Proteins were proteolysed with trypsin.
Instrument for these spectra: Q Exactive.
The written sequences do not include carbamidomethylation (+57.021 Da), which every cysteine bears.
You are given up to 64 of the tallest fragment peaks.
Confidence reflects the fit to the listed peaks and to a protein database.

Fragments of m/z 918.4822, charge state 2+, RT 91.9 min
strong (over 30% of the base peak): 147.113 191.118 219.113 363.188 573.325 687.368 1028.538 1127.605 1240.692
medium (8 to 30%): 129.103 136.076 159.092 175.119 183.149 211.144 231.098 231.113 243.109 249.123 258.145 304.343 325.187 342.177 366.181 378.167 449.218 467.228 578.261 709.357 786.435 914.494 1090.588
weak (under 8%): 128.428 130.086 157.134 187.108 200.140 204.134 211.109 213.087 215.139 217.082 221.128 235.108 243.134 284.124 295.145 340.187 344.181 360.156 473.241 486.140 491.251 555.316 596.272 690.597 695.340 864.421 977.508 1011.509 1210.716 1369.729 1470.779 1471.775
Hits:
#1 AFFTELVNQVNPISEK | almost certain
Modified residues: none | Theoretical neutral mass: 1834.9465 Da | Precursor error: +1.8 ppm | Explained intensity: 85% | Cleavages seen: 12 of 15 | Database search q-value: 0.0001 | Precursor neutral mass: 1834.950 Da | Order not fixed by the main ion series: A1-F2, P12-I13, S14-E15
Ions assigned: 573.325 [y5] | 1028.538 [y9] | 363.188 [y3] | 687.368 [y6] | 219.113 [b2] | 1127.605 [y10] | 191.118 [a2] | 147.113 [y1] | 1240.692 [y11] | 231.098 [internal TE] | 786.435 [y7] | 249.123 [internal FT] | 129.103 [y1-H2O] | 231.113 [internal FT-H2O] | 183.149 [internal PI-CO] | 258.145 [y2-H2O] | 211.144 [internal PI] | 914.494 [y8] | 578.261 [b5-H2O] | 366.181 [b3] | 449.218 [b4-H2O] | 342.177 [internal VNQ] | 325.187 [internal NPI] | 243.109 [internal NQ] | 709.357 [b6] | 467.228 [b4] | 378.167 [internal FTE] | 1471.775 [y13 iso1] | 213.087 [internal TE-H2O] | 1470.779 [y13] | 596.272 [b5] | 344.181 [internal TEL] | 491.251 [internal FTEL] | 217.082 [internal SE] | 360.156 [internal FTE-H2O] | 295.145 [internal FF] | 555.316 [y5-H2O] | 243.134 [internal EL] | 215.139 [internal EL-CO] | 1011.509 [y9-NH3] | 1369.729 [y12] | 130.086 [y1-NH3] | 221.128 [internal FT-CO]